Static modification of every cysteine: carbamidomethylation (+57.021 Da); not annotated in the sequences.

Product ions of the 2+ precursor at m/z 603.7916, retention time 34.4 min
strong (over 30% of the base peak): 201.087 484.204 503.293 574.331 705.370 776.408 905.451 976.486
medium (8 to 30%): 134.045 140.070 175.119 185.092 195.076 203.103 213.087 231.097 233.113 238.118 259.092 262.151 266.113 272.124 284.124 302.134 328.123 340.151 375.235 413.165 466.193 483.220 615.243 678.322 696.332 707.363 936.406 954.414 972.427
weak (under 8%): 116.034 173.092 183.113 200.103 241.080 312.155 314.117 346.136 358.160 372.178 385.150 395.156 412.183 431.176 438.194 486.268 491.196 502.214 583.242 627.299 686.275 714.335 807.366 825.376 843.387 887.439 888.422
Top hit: ETAQ(deam)AMAQLSR
Conf.: firm, 99%
Formula: C48H83N15O19S | Precursor mass error: -2.0 ppm | Matched intensity: 65% | Protein: Exostosin-2 (EXT2, Q93063) | Organism: Homo sapiens
Peak assignments:
ion	m/z
int TA	173.092
y1	175.119
int AQ	200.103
int AQ(deam)	201.087
a2	203.103
b2-18	213.087
b2	231.097
y2	262.151
int AQ(deam)A	272.124
b3-18	284.124
b3	302.134
y3	375.235
b4-18	413.165
b4	431.176
b5-18	484.204
y4-17	486.268
b5	502.214
y4	503.293
y5	574.331
b6-18	615.243
b7-18	686.275
y6	705.370
y7	776.408
y8-18	887.439
y8-17	888.422
y8	905.451
y9	976.486

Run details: The sample analysed here came from Homo sapiens. Enzyme used for proteolysis: trypsin. Fragmented using HCD.